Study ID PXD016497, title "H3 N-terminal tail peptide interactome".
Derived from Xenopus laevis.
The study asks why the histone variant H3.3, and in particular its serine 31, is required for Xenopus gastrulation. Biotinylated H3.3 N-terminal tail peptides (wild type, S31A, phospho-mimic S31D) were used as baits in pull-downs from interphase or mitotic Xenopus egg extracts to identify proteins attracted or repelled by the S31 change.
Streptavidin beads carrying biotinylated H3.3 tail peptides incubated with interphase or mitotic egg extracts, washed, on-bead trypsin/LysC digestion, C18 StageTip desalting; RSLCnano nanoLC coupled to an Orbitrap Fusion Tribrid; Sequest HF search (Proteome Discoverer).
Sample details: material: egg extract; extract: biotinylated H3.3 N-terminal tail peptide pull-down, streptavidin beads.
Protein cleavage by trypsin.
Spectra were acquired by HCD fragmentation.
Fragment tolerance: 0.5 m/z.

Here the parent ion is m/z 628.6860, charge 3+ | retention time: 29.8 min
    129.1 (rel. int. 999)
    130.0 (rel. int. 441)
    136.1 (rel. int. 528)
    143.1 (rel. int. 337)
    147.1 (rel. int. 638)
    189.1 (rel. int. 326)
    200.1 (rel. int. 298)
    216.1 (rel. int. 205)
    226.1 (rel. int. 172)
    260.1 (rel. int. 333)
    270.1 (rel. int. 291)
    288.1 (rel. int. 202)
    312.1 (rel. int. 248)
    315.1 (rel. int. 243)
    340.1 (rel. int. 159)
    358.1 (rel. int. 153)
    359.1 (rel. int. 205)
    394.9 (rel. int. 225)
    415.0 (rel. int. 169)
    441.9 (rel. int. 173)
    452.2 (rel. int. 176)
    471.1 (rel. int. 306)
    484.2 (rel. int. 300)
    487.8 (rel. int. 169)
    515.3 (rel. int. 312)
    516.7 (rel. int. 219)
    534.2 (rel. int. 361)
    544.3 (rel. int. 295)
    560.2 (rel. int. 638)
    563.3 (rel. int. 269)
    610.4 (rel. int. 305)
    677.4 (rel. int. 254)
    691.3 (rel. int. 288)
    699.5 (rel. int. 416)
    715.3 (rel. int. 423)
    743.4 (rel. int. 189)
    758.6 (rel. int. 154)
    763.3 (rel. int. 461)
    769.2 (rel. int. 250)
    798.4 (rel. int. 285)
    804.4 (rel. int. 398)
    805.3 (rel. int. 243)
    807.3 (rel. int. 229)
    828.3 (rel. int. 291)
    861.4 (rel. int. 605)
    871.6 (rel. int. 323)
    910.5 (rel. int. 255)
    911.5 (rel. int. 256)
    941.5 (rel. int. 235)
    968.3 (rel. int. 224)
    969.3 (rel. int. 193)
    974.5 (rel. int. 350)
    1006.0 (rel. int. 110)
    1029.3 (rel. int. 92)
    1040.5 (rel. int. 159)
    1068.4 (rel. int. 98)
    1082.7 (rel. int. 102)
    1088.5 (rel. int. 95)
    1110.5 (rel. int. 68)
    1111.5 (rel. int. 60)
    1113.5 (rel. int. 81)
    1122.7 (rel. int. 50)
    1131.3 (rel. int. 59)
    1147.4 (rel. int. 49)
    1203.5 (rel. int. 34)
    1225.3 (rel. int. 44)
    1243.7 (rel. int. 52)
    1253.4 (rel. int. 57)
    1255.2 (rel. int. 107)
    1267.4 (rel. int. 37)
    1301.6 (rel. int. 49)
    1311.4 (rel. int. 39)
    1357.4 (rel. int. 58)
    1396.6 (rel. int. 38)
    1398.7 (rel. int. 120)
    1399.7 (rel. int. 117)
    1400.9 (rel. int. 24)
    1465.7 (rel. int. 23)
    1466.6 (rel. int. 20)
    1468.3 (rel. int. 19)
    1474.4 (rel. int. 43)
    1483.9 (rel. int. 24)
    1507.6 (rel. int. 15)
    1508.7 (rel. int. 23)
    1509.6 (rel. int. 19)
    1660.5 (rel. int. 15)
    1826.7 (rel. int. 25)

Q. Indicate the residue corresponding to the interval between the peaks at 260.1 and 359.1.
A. Subtraction gives 99.0, which matches the residue mass of valine (V) (99.1).

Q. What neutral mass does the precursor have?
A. It comes to 1883.036 Da, via (m/z − 1.00728) × 3.

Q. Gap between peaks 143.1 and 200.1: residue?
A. Gap: 57.0 | Match: glycine (G) | Residue mass: 57.0

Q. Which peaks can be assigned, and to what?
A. y1 at 147.1, y2 at 260.1, y3 at 359.1, y8 at 861.4, y9 at 974.5, y9(2+) at 487.8, y10(2+) at 544.3, y12 at 1301.6, y13 at 1398.7, y15(2+) at 807.3, y17(2+) at 871.6, b2 at 143.1, b3 at 200.1, b4(2+) at 136.1, b5 at 358.1, b10 at 910.5, b12 at 1110.5, b14(2+) at 677.4, b14(3+) at 452.2, b15(3+) at 471.1, b16(2+) at 763.3, y1-H2O at 129.1, y15-H2O(2+) at 798.4, b5-H2O at 340.1, b16-NH3 at 1508.7, y13-NH3(2+) or y13-H2O(2+) at 691.3, b17-H2O(2+) or b17-NH3(2+) at 804.4, b12+i at 1111.5, y13+i at 1399.7, b16-NH3+i at 1509.6

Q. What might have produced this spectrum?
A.
1. AAGASKPDVIISKDGDVIK (very high)

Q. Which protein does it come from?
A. Fatty acid binding protein 4, adipocyte L homeolog (fabp4.L, Q5FWM7), residues 34 to 52.

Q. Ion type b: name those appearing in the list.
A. b2, b3, b4, b5, b10, b12, b14, b15 and b16.

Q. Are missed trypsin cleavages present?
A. n = 1; after K13.